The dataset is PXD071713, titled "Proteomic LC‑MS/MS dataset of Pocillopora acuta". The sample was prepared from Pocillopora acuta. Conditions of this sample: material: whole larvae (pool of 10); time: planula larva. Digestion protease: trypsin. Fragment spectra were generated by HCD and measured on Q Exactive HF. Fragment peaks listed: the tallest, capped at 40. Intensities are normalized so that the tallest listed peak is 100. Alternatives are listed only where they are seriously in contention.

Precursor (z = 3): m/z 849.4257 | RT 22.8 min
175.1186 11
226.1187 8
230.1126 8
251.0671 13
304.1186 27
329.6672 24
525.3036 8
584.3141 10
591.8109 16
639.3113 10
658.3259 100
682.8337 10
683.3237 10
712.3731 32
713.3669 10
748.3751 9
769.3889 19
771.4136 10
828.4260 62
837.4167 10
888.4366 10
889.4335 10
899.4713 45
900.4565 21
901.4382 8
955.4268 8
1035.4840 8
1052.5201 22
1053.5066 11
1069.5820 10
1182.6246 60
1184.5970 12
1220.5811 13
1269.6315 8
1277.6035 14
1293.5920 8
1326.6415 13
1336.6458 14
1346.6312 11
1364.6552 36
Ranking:
1. AGERGLQGP[Oxidation]P[Oxidation]GPAGSP[Oxidation]GLAGLP[Oxidation]GQQGR, 0.70
2. something else, 0.30
Measured neutral mass: 2545.255 Da
What each peak is:
658.3259 → y6
828.4260 → y8
1182.6246 → y12
899.4713 → y9
1364.6552 → b15
712.3731 → b7
329.6672 → y6(2+)
1052.5201 → b11
769.3889 → b8
591.8109 → y12(2+)
1277.6035 → b14
1220.5811 → b13
1346.6312 → b15-H2O
175.1186 → y1
889.4335 → y19(2+)
771.4136 → y7
1069.5820 → y11
584.3141 → b6
639.3113 → b14(2+)
888.4366 → b20(2+)
682.8337 → b15(2+)
1269.6315 → y13
226.1187 → internal GPA
525.3036 → internal P[Oxidation]GLAGL
1035.4840 → b11-NH3
230.1126 → a3